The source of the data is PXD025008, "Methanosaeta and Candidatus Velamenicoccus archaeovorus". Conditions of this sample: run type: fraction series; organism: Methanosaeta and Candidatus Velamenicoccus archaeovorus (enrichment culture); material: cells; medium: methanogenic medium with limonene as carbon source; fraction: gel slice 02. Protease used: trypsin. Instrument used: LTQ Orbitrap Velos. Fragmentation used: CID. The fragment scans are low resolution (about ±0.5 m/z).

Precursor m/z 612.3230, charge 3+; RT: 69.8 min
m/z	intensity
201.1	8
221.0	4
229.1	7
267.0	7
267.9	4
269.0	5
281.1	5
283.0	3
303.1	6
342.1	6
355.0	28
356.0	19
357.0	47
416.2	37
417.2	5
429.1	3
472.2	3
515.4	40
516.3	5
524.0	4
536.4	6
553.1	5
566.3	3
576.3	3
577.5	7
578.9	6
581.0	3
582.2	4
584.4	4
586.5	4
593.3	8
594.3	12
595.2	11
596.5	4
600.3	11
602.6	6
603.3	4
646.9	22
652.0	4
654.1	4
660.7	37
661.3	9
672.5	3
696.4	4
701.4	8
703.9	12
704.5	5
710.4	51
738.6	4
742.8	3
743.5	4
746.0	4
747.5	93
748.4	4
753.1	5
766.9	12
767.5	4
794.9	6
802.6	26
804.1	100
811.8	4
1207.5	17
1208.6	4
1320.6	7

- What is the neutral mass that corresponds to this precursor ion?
  1833.947 Da, calculated as (m/z − 1.00728) × 3.

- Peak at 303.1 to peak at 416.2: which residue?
  The observed gap, 113.1, agrees with the residue mass of leucine or isoleucine (L/I), 113.1.

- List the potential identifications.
  DLLSSFEDGKDIVIAGR
How sure: confident, 99%

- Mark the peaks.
  y3 303.1 | y4 416.2 | y5 515.4 | y7 743.5 | y13(2+) 703.9 | y14(2+) 747.5 | y15(2+) 804.1 | b2 229.1 | b3 342.1 | b4 429.1 | b11 1207.5 | b12 1320.6 | b12(2+) 661.3 | b13(2+) 710.4 | b14(2+) 766.9 | b15(2+) 802.6 | y15-H2O(2+) 794.9 | a2 201.1 | y4+i 417.2 | b11+i 1208.6